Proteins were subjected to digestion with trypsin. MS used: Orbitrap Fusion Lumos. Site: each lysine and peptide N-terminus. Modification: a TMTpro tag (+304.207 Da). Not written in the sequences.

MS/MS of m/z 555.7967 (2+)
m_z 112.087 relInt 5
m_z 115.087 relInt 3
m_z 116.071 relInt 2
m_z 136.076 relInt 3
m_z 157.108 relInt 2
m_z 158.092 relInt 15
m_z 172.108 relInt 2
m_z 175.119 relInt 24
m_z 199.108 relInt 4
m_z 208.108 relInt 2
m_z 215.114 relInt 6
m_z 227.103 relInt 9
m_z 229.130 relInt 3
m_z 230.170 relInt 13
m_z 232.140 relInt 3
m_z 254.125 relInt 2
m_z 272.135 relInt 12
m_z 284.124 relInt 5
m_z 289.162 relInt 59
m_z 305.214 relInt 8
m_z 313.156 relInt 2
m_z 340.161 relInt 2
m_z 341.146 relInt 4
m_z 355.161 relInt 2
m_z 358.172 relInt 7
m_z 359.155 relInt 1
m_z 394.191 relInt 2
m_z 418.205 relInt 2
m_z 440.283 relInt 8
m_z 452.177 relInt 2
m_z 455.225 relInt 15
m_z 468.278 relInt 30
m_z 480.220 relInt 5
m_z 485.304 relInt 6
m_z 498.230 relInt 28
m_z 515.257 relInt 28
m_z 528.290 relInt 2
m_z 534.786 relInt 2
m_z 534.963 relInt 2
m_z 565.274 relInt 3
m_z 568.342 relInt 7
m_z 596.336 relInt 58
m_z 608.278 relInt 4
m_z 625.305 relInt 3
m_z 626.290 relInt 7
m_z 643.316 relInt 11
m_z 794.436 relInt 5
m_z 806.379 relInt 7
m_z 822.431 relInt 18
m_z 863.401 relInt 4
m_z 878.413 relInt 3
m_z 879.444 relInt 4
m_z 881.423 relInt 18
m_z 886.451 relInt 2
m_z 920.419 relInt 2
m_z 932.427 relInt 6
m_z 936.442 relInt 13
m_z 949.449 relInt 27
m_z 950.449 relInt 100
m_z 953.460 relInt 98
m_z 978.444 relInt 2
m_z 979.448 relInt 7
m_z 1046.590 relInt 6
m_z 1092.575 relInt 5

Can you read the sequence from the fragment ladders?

Precursor record: m/z 555.7967 | charge 2+ | neutral mass 1109.579 Da.

The y ladder begins at 19.018 (water plus a proton) and is read from the C-terminus:
y1 175.119: +156.101 = R
y2 232.140: +57.021 = G
y3 289.162: +57.022 = G
y4 418.205: +129.043 = E
y5 515.257: +97.052 = P
y6 643.316: +128.059 = Q
Subtract the last y ion from the whole peptide (MH+): 467.27 = Y with the terminal +304.21

Take a proton (1.007) as the start and read the b series from the N-terminus:
b1 468.278: +467.271 = Y with the terminal +304.21
b2 596.336: +128.058 = Q
b4 822.431: +226.095 = maybe E + P; order not shown
(MH+ - H2O) less the final b ion: 270.14 = maybe N + R; order not shown

For the matched peptide, YQPEGGR, the calculated mass is 1109.579 Da.

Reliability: near certain
Peak annotations:
m/z 112.087: immonium R-NH3
m/z 136.076: immonium Y
m/z 157.108: y1-H2O
m/z 158.092: y1-NH3
m/z 175.119: y1
m/z 199.108: internal PE-CO
m/z 215.114: y2-NH3
m/z 227.103: internal PE
m/z 232.140: y2
m/z 272.135: y3-NH3
m/z 284.124: internal PEG
m/z 289.162: y3
m/z 305.214: whole tag
m/z 313.156: y6-H2O^2
m/z 341.146: internal PEGG
m/z 355.161: internal QPE
m/z 418.205: y4
m/z 440.283: a1
m/z 468.278: b1
m/z 498.230: y5-NH3
m/z 515.257: y5
m/z 568.342: a2
m/z 596.336: b2
m/z 625.305: y6-H2O
m/z 626.290: y6-NH3
m/z 643.316: y6
m/z 794.436: a4
m/z 822.431: b4